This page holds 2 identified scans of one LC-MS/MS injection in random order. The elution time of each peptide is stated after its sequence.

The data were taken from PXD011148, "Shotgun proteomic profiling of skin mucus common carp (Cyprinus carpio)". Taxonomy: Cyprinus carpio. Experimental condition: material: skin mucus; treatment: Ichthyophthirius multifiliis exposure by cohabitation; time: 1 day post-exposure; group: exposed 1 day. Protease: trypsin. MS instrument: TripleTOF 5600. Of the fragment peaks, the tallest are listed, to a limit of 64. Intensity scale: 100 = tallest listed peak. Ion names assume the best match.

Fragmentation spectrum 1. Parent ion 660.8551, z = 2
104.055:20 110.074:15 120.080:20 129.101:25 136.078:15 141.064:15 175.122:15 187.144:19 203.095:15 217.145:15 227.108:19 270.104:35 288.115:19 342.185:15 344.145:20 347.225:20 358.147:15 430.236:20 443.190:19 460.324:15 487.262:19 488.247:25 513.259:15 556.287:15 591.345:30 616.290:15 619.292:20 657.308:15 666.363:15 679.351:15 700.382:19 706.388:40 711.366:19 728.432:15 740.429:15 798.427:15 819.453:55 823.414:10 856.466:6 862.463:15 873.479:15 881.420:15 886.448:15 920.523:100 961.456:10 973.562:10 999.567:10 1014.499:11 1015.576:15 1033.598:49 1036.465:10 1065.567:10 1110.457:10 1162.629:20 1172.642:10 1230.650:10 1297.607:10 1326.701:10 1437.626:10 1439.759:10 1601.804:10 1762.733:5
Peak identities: 347.225 [y3]; 591.345 [y5]; 706.388 [y6]; 819.453 [y7]; 920.523 [y8]; 1033.598 [y9]; 1162.629 [y10]; 288.115 [b3]; 129.101 [y1-H2O]; 1015.576 [y9-H2O]; 141.064 [b2-H2O]; 270.104 [b3-H2O]; 104.055 [immonium M]
ID: GTELTLDMLTVK, probability 99%
Elution time: 66.2 minutes

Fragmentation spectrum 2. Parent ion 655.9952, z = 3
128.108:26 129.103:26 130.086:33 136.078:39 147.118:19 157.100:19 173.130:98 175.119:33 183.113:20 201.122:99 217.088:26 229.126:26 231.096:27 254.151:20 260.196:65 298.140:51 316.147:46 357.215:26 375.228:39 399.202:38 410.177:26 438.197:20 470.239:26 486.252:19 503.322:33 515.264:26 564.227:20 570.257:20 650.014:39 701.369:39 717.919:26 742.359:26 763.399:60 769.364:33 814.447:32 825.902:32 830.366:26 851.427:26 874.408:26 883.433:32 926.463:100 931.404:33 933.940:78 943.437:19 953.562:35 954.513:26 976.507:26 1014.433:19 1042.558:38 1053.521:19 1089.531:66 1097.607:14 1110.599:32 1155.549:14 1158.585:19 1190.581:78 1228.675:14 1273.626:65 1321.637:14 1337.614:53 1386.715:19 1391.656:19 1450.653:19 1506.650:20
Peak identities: 260.196 [y2]; 375.228 [y3]; 503.322 [y4]; 763.399 [y6]; 926.463 [y7]; 1089.531 [y8]; 1190.581 [y9]; 1337.614 [y10]; 769.364 [y12²⁺]; 825.902 [y13²⁺]; 883.433 [y14²⁺]; 933.940 [y15²⁺]; 201.122 [b2]; 316.147 [b3]; 129.103 [y1-H2O]; 130.086 [y1-NH3]; 357.215 [y3-H2O]; 851.427 [y14-CH4SO²⁺]; 874.408 [y14-H2O²⁺]; 183.113 [b2-H2O]; 298.140 [b3-H2O]; 173.130 [a2]; 486.252 [internal-EKDI]; 136.078 [immonium Y]
ID: VTDLSLM[+15.9949]TYYMEKDIK, probability 90%
Elution time: 53.6 minutes